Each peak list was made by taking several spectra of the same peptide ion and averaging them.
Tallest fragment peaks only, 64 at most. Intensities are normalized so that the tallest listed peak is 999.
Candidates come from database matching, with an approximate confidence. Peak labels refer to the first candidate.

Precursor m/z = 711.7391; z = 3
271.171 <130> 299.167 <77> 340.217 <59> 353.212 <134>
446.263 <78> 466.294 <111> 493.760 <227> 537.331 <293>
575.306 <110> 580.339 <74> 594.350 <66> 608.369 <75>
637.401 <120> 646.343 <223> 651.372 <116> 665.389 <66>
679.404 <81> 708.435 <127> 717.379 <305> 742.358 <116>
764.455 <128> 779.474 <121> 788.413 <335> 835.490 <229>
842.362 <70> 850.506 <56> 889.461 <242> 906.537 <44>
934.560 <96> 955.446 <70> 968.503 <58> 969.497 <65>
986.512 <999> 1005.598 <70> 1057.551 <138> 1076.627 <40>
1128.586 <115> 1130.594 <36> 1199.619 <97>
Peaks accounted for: y2-NH3 (271.171), b4 (299.167), internal PALA (353.212), y4 (446.263), internal PALAL (466.294), y10(2+) (493.760), internal PALALA (537.331), y5 (575.306), b7 (580.339), y6 (646.343), b8 (651.372), y7 (717.379), b9 (764.455), y8 (788.413), b10 (835.490), y9 (889.461), b11 (934.560), y10-H2O (968.503), y10-H2O iso1 (969.497), y10 (986.512), b12 (1005.598), y11 (1057.551), b13 (1076.627), y12 (1128.586), y13 (1199.619)
Candidate sequences:
1) AGAVPALALAVAAAPTAAAESALR: 99%
Mods: none
Formula: C94H161N27O29
Calculated monoisotopic mass: 2132.1954 Da
Share of listed intensity explained: 80%
Order taken from the database: A1-V4, P5-L7, S21-R24

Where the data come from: The sample material stems from Zea mays. Fragmentation method: CID.